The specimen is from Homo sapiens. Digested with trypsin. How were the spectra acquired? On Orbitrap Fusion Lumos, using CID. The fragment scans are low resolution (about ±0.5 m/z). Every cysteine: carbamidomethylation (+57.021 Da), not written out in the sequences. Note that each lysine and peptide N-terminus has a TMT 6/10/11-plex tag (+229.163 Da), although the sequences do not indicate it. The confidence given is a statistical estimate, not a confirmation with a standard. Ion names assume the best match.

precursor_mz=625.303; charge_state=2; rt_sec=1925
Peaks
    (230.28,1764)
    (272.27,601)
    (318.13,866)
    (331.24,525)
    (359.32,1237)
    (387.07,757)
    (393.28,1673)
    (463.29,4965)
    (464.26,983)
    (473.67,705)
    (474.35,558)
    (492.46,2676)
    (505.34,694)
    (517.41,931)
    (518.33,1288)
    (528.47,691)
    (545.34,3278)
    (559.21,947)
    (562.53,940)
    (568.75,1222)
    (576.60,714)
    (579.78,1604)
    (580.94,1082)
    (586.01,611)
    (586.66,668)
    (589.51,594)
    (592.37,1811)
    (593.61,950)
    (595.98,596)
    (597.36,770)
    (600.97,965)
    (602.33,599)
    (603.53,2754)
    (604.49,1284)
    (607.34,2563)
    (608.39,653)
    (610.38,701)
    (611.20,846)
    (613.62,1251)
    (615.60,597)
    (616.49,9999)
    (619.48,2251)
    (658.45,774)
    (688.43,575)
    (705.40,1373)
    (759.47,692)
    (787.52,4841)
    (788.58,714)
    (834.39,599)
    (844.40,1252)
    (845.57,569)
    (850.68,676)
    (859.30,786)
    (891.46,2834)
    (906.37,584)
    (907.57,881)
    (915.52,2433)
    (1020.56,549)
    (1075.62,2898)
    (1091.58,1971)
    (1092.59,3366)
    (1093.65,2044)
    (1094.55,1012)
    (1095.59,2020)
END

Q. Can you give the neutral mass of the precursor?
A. Neutral mass: 1248.591 Da; formula: (m/z − 1.00728) × 2.

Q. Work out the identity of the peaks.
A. 463.29 y4; 592.37 y5; 705.40 y6; 834.39 y7; 891.46 y8; 359.32 b1; 545.34 b3; 658.45 b4; 787.52 b5; 844.40 b6; 915.52 b7; 1075.62 b8; 318.13 y2-NH3; 688.43 y6-NH3; 331.24 a1; 517.41 a3; 759.47 a5; 616.49 prec-H2O^2+; 464.26 y4 isotope; 788.58 b5 isotope; 845.57 b6 isotope

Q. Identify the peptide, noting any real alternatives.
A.
1. EGELEGACR (prob. 99%)

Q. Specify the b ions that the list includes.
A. b1, b3, b4, b5, b6, b7 and b8.

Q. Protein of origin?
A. tRNA (carboxymethyluridine(34)-5-O)-methyltransferase ALKBH8 (ALKBH8, Q96BT7), residues 632 to 640.